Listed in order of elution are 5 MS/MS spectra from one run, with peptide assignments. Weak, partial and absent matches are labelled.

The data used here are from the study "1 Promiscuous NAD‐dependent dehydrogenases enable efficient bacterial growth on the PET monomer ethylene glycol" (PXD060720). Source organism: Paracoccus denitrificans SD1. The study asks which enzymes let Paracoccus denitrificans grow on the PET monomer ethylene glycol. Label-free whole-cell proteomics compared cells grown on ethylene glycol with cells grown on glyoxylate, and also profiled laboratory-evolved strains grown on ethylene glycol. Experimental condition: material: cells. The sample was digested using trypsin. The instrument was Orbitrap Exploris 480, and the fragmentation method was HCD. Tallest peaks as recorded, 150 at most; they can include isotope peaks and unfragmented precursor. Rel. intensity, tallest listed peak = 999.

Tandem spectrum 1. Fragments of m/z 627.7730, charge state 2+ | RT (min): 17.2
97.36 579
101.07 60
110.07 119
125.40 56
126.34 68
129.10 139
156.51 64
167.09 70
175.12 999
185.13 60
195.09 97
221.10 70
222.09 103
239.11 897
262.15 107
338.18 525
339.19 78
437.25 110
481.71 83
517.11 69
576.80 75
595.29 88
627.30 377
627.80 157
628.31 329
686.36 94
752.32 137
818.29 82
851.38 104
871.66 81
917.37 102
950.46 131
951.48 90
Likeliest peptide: unassigned

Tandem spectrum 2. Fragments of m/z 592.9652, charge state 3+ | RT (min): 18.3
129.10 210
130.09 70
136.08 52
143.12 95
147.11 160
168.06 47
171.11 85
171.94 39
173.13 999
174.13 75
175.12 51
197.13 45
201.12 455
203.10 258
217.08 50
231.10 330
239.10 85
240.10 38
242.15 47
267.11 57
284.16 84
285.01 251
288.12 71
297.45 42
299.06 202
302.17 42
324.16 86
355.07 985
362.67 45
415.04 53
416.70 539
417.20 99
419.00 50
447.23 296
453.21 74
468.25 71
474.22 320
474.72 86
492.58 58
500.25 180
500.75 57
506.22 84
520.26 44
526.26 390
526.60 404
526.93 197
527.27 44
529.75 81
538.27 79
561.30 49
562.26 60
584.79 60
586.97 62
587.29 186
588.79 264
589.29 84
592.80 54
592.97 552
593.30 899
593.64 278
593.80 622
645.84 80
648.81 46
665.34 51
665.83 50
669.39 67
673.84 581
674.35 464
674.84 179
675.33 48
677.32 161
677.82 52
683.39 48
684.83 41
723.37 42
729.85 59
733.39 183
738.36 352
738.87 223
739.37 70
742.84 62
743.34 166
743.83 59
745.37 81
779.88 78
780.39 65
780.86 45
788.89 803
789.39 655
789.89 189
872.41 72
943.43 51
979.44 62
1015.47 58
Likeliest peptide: none found

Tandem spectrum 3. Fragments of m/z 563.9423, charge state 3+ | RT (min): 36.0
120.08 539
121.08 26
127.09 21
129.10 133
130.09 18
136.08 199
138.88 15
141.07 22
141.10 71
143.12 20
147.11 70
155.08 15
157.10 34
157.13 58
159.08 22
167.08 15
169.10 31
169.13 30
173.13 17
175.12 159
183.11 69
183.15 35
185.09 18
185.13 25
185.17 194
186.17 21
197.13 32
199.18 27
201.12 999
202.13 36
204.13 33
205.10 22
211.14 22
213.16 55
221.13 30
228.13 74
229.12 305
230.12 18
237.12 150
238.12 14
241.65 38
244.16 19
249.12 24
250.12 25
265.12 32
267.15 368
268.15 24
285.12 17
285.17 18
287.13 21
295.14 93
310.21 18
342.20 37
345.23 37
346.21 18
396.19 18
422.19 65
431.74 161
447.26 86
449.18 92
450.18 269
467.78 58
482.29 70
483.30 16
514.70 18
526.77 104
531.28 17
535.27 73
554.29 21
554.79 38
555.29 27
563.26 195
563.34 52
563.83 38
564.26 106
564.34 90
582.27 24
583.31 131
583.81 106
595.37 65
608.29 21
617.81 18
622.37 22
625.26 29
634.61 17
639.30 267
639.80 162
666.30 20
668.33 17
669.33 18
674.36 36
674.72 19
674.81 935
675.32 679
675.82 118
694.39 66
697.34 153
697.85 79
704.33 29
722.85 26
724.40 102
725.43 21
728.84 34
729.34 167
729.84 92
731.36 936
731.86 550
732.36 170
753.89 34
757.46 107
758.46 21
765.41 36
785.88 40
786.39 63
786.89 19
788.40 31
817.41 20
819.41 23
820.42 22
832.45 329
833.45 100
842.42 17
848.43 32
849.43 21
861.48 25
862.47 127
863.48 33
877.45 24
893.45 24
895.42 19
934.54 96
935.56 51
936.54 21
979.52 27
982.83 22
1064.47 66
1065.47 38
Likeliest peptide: DLLAGRPVQDRGDYD, outside chance, 25%
Ion assignments: 625.26 y5, 1064.47 y9, 639.30 y11²⁺, 674.81 y12²⁺, 731.36 y13²⁺, 229.12 b2, 342.20 b3, 666.30 y12-NH3²⁺, 722.85 y13-NH3²⁺, 201.12 a2, 285.17 int(AGR), 136.08 Imm-Y, 202.13 a2 13C, 639.80 y11²⁺ 13C, 675.32 y12²⁺ 13C, 675.82 y12²⁺ 13C2, 731.86 y13²⁺ 13C, 732.36 y13²⁺ 13C2, 1065.47 y9 13C
Looks chimeric with: FFTGQVTAAGK [z=2] - 147.11 y1, 204.13 y2, 295.14 b2, 346.21 y4, 396.19 b3, 447.26 y5, 832.45 y9, 979.52 y10

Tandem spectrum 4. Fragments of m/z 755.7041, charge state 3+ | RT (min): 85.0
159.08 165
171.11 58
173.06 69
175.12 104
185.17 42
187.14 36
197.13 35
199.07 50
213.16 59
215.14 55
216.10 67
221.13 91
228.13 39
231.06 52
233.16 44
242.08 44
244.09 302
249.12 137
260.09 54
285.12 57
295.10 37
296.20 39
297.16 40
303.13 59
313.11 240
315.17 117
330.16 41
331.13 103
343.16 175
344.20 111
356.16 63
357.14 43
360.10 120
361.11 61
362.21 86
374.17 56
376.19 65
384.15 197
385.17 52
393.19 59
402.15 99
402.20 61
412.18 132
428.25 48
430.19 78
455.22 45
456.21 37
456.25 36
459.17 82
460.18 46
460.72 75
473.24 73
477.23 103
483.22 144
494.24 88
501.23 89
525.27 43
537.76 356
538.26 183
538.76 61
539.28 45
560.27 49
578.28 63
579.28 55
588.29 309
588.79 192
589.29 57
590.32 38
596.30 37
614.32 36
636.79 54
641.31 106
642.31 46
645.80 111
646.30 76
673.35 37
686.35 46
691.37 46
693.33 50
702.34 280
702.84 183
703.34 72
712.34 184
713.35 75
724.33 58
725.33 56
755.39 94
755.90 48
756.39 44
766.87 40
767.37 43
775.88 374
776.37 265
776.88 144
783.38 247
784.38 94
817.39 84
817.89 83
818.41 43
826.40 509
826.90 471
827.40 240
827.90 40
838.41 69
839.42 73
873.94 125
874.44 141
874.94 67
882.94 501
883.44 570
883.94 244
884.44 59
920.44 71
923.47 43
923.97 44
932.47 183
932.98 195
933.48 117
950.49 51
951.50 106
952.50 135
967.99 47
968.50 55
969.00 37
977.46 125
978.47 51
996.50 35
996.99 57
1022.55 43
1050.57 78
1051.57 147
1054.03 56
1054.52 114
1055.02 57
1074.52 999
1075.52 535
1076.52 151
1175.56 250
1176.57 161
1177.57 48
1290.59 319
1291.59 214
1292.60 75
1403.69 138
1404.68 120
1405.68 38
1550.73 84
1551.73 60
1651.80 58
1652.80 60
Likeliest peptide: none found

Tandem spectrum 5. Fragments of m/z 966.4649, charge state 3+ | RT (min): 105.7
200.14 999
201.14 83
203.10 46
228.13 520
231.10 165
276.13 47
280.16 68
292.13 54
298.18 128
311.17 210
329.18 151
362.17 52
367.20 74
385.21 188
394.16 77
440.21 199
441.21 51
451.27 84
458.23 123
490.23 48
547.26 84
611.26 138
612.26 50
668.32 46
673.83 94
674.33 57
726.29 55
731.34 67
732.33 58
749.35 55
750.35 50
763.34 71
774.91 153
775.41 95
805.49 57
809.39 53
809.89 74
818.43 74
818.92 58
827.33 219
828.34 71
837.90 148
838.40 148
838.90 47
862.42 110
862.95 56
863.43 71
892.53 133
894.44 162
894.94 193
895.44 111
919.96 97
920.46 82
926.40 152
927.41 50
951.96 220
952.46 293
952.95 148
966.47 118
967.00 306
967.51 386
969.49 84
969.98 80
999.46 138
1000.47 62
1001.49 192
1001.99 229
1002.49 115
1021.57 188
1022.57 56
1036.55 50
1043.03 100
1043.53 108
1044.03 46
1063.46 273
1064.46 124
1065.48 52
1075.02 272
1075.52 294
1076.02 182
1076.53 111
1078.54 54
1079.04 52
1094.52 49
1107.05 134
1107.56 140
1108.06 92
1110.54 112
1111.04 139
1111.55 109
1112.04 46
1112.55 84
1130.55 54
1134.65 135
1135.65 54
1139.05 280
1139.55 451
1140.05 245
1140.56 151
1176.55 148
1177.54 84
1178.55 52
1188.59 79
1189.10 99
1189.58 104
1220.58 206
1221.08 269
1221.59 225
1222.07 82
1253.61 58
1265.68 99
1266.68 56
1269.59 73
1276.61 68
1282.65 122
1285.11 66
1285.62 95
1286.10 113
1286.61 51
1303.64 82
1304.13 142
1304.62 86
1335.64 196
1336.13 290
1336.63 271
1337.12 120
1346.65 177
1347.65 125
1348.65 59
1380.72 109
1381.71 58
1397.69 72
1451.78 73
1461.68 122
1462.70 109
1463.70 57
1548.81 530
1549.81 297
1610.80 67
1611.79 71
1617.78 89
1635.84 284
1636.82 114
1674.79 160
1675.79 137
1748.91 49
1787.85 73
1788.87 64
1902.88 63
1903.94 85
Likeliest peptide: unknown